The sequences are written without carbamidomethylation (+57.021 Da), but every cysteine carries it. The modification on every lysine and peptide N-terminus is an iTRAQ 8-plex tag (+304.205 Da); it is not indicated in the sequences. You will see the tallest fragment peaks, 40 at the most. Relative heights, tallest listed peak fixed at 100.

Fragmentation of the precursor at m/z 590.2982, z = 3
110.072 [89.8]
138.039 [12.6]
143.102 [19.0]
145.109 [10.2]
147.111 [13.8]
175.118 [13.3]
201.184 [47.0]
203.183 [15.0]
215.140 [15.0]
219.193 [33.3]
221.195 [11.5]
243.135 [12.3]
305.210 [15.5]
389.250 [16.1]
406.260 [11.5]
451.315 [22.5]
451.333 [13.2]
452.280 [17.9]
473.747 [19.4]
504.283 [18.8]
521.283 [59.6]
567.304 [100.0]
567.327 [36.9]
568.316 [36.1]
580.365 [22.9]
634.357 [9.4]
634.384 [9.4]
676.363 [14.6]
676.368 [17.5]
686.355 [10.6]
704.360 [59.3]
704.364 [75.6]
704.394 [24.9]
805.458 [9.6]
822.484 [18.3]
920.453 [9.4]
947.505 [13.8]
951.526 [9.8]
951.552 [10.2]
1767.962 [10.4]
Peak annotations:
y1 +R	175.118
y3 +IT	389.250
y4 +D	504.283
y6 +SI	704.394
y8 +DT	920.453
b1 +T	406.260
b2 +D	521.283
tag ion	305.210
Sequences that fit:
- TDLSQDTSIDITR, probability 99%
Error: -24.3 ppm | Bonds covered: 7 of 12 | Order taken from the database: L3-Q5, D6-T7, S8-I9, I11-T12

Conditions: The sample is from Arachis hypogaea. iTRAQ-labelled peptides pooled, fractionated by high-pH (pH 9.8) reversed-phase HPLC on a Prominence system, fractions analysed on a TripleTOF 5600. The sample: run type: fraction series; material: shell; extract: high-pH reversed-phase peptide fraction; itraq channels: mixed treatment conditions. The protease used was trypsin. The instrument used was TripleTOF 5600.